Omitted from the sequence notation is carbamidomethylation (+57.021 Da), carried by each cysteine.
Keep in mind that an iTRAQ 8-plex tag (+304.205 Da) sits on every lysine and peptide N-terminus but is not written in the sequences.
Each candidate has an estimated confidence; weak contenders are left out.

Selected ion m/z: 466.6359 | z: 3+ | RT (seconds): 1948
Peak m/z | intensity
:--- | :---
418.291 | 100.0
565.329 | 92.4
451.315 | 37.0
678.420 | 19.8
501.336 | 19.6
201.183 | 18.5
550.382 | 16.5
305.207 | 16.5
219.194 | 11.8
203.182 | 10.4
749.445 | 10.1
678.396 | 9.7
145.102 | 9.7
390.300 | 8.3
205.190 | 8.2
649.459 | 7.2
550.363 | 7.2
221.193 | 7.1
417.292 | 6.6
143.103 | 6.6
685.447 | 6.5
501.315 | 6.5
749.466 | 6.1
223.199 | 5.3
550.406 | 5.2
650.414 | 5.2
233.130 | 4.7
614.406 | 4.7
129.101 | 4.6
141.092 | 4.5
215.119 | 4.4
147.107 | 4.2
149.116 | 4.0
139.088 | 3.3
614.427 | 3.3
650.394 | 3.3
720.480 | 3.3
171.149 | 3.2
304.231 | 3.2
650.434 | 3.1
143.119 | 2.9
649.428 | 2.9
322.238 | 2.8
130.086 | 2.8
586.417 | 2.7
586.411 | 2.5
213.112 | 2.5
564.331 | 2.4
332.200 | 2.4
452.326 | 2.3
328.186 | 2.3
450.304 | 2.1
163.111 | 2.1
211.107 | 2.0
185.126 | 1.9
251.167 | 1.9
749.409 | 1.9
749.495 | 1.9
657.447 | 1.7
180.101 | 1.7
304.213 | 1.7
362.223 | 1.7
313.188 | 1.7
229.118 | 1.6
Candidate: LM[Oxidation]LAVVK
Chance of being right: 99%
Mods: oxidation on M2 | Chemical formula: C50[13C]14H116N14[15N]2O15S | Theoretical neutral mass: 1396.8937 Da | Bonds covered: 6 of 6 | Protein: Annexin (ANXA6, A0ABI7Y8N5) | Position in protein: 308-314 | Precursor neutral mass: 1396.886 Da
Ions assigned: b1 (418.291), b2 (565.329), y1 (451.315), b3 (678.420), y2 (550.382), b4 (749.445), a1 (390.300), y3 (649.459), y5^2 (417.292), b4-CH4SO (685.447), a3 (650.414), y4 (720.480), int(LA) (185.126)

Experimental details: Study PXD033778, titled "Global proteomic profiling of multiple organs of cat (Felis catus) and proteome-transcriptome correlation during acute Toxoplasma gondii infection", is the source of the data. Origin (species): Felis catus. Enzymatic digestion was performed using trypsin. Instrument used: TripleTOF 5600.